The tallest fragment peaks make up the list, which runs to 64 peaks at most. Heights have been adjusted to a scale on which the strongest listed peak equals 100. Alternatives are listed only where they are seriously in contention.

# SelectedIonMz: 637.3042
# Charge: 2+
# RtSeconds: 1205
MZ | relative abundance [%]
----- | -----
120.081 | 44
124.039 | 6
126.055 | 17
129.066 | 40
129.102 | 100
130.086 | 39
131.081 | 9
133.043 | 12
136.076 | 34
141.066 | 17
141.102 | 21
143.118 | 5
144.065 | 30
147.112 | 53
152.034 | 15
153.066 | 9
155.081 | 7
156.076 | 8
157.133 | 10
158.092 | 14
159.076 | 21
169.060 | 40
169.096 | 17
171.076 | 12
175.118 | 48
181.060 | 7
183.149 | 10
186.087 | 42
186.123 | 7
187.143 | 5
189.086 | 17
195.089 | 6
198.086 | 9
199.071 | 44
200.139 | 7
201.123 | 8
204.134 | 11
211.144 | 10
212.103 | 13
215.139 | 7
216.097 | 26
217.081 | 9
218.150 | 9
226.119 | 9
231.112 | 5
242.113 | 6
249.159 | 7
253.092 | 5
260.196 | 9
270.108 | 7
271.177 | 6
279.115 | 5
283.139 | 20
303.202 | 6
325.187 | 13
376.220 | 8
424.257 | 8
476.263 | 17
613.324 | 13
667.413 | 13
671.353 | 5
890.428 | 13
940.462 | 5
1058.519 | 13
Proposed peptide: TNPANYHGMLR, very high, 98%
Elemental formula: C54H84N18O16S; Calculated monoisotopic mass: 1272.6033 Da; Precursor error: -7.4 ppm; Bond coverage: 5 of 10; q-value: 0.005
Peak annotations:
136.076 Imm-Y
158.092 y1-NH3
175.118 y1
198.086 b2-H2O
199.071 b2-NH3
216.097 b2
271.177 y2-NH3
283.139 int. NPA
476.263 y4
613.324 y5
890.428 y7
1058.519 y9

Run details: Conditions of this sample: organism: wastewater treatment plant microbial community; extract: total protein, tryptic peptides. The protein sample was treated with trypsin for digestion. Mass spectrometer Q Exactive Plus, fragmentation HCD.